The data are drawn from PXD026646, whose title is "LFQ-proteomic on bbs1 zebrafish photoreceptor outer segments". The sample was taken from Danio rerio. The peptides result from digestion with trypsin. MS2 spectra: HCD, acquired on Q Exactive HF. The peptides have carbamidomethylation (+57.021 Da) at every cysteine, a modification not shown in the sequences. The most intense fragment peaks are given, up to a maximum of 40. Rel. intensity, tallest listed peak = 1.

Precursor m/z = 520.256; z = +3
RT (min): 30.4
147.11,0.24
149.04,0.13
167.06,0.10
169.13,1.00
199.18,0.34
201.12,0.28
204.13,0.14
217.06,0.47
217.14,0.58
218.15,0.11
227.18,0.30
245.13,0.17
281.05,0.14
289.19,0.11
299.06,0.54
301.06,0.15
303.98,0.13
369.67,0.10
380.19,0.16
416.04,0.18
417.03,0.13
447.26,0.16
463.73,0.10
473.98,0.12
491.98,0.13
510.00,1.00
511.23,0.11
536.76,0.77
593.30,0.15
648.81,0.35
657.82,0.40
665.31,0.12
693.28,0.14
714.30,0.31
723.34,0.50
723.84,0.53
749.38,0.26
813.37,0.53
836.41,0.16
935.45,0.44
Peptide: LMELHGEGGSTSAAAK - 99%
Modifications: none
Intensity explained: 45%
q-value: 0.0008
From protein: Small ribosomal subunit protein eS1 (rps3a, Q6PBY1)
Neutral mass: 1557.746 Da
Stretches of unproven order: G6-E7, G8-T11, S12-A13
Annotated peaks: 147.11 [y1]; 201.12 [y2-17]; 217.14 [a2]; 218.15 [y2]; 245.13 [b2]; 289.19 [y3]; 380.19 [ELH internal]; 447.26 [y5]; 511.23 [MELH internal]; 536.76 [y12^2+]; 593.30 [y13^2+]; 648.81 [y14-18^2+]; 657.82 [y14^2+]; 723.34 [y15^2+]; 723.84 [y15^2+ isotope]; 749.38 [y9]; 935.45 [y11]